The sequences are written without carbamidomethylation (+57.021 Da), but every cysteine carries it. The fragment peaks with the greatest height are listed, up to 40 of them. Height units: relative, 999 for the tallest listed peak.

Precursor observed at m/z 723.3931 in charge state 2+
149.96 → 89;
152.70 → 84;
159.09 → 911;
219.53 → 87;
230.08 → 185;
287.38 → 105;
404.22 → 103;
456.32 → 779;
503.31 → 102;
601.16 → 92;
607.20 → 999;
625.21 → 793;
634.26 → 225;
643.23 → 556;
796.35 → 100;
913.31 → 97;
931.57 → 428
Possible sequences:
  DNWVNIFTPIVK (0.90)
Mods: none; Chemical formula: C69H104N16O18; Precursor error: +0.1 ppm; Bonds covered: 3 of 11; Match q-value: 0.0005; Neutral mass: 1444.772 Da; Order not fixed by the main ion series: D1-N2, W3-V4, N5-T8, P9-K12
Labelled peaks: 159.09 is imm(W), 230.08 is b2, 456.32 is y4, 931.57 is y8

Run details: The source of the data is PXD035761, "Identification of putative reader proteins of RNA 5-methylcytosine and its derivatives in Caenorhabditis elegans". Organism(s): Caenorhabditis elegans. Sample conditions: material: whole worm lysate, RNA bait pulldown; time: gravid adult; medium: NGM plates with E. coli HB101. Peptides were produced with trypsin as the protease. The instrument used was Q Exactive. Fragment peaks have been charge-reduced to 1+ wherever their charge could be determined.